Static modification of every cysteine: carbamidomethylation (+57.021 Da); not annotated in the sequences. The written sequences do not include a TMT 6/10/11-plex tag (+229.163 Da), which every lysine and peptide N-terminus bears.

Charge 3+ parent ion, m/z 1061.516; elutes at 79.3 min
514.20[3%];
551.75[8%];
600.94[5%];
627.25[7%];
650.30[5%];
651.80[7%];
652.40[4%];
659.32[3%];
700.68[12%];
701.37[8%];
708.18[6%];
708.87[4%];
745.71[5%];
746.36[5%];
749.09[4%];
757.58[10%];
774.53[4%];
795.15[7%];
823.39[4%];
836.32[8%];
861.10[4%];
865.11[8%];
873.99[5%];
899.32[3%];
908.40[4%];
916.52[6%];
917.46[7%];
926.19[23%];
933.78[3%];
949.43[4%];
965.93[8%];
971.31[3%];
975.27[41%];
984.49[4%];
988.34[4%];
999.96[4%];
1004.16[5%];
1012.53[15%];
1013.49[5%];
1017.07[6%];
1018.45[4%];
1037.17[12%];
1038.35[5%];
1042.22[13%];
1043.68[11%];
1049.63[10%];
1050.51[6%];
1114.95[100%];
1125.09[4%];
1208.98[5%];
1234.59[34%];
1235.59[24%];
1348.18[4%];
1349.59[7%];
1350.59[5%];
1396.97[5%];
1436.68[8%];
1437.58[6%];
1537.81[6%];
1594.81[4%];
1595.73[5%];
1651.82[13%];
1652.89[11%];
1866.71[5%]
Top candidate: SQS(ph)LPHSATVTLGGTSDPSTLSSSALSER
Estimated confidence: possible, 40%
Competing matches: S(ph)QSLPHSATVTLGGTSDPSTLSSSALSER (unlikely, 30%); SQSLPHS(ph)ATVTLGGTSDPSTLSSSALSER (unlikely, 15%); SQSLPHSAT(ph)VTLGGTSDPSTLSSSALSER (unlikely, 10%)
From protein: TBC1 domain family member 22A (TBC1D22A, Q8WUA7) | Location: 165-193 | Taxon: Homo sapiens | Observed mass: 3181.526 Da
Identified fragments (best match): b17²⁺ at 975.27, y12 at 1234.59, y12 isotope at 1235.59, b17-H3PO4²⁺ at 926.19, y17 at 1651.82, y17 isotope at 1652.89, b12-H2O²⁺ at 757.58, b15-H2O²⁺ at 865.11, y8 at 836.32, y14 at 1436.68, b17-H2O²⁺ at 965.93, b4-H3PO4 at 627.25, b16²⁺ at 917.46, y13 at 1349.59, y14 isotope at 1437.58, y15 at 1537.81, y13 isotope at 1350.59, b13-H3PO4²⁺ at 746.36, b14²⁺ at 823.39, b26-H3PO4²⁺ at 1348.18, b14-H3PO4²⁺ at 774.53, y16 at 1594.81, y9 at 949.43, b21-H3PO4²⁺ at 1125.09, b10²⁺ at 659.32, b3-H3PO4 at 514.20

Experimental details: Source organism: Homo sapiens. Conditions of this sample: strain: HEK293T; material: cells; extract: phosphopeptide enrichment (Fe-NTA); fraction: 5. The proteins had been digested by trypsin. The mass spectrometer used was Orbitrap Fusion Lumos, with CID as the fragmentation method. The fragment scans are low resolution (about ±0.5 m/z).